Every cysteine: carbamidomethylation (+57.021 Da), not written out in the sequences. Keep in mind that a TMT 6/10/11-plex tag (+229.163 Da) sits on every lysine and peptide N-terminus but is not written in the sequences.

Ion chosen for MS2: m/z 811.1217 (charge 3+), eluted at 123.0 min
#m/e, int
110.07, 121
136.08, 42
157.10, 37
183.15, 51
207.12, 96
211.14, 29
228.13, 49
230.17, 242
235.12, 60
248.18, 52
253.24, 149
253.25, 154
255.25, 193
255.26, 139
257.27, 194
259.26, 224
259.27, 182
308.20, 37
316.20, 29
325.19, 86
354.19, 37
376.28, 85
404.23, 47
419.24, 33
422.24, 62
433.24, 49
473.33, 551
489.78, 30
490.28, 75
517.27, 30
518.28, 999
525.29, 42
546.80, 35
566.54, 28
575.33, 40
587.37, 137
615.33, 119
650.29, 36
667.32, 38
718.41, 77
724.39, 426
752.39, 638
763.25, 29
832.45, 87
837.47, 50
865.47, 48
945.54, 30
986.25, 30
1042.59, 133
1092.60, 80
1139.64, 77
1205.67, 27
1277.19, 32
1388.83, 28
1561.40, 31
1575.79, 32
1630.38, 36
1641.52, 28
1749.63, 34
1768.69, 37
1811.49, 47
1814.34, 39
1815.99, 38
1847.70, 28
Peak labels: 376.28 y1 +K; 473.33 y2 +P; 587.37 y3 +N; 718.41 y4 +M; 832.45 y5 +N; 945.54 y6 +L; 1042.59 y7 +P; 1139.64 y8 +P; 404.23 b2 +SS; 518.28 b3 +N; 615.33 b4 +P; 752.39 b5 +H; 865.47 b6 +I; 433.24 b6 2+; 489.78 b7 2+ +L; 1092.60 b8 +N; 546.80 b8 2+; 490.28 a3; 724.39 a5; 837.47 a6; 183.15 internal PL-CO; 207.12 internal PH-CO; 211.14 internal PL; 228.13 internal LN; 235.12 internal PH; 308.20 internal PPL; 325.19 internal PLN; 422.24 internal PPLN; 575.33 internal PHILN; 667.32 internal PPLNMN; 110.07 imm H; 230.17 intact tag
First choice: SSNPHILNISPPLNMNPK - almost certain, 99%
Theoretical neutral mass: 2430.3459 Da
Share of listed intensity explained: 69%
Protein's organism: Mytilus galloprovincialis

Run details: This one is from Mytilus galloprovincialis. Sample conditions: material: oocytes; multiplexed conditions: seawater control, DMSO 1.5 M, ethylene glycol 1.5 M, each cryoprotectant with flash freezing or monitored slow freezing; fraction: 7. The peptides come from proteins digested with trypsin. The instrument in this experiment was LTQ Orbitrap Elite.